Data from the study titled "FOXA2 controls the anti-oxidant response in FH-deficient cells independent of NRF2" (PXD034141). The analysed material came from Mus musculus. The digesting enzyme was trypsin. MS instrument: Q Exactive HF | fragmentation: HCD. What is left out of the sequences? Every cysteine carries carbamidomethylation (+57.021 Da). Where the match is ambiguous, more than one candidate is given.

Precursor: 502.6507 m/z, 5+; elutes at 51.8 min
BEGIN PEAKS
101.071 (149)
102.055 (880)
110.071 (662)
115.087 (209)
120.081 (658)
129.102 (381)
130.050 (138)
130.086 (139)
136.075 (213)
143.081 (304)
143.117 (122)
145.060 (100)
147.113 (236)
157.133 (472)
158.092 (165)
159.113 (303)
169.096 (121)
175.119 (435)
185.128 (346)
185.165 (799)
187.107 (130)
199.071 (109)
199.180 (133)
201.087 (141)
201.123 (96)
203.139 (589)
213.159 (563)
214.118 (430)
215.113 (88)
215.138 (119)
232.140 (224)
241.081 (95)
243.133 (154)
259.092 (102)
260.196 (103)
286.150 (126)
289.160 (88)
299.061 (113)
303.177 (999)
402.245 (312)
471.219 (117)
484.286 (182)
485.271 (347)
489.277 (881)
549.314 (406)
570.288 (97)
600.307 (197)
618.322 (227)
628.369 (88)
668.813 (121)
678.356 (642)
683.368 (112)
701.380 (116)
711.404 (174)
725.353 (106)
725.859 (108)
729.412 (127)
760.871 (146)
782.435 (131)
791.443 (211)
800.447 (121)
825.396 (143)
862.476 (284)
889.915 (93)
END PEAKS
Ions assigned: 175.119: y1 | 232.140: y2 | 303.177: y3 | 402.245: y4 | 489.277: y5 | 618.322: y6 | 668.813: b11++ | 725.353: b12++ | 760.871: b13++ | 825.396: b14++ | 889.915: b15++ | 158.092: y1-NH3 | 215.113: y2-NH3 | 286.150: y3-NH3 | 600.307: y6-H2O | 102.055: a1 | 101.071: imm. Q | 110.071: imm. H | 725.859: b12++ isotope
Sequence: EKHEAEVQRDNLAEELESVAGR (very strong, 99%)
Molecular formula: C103H169N33O40
Theoretical neutral mass: 2508.2205 Da
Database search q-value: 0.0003
Order taken from the database: E1-N11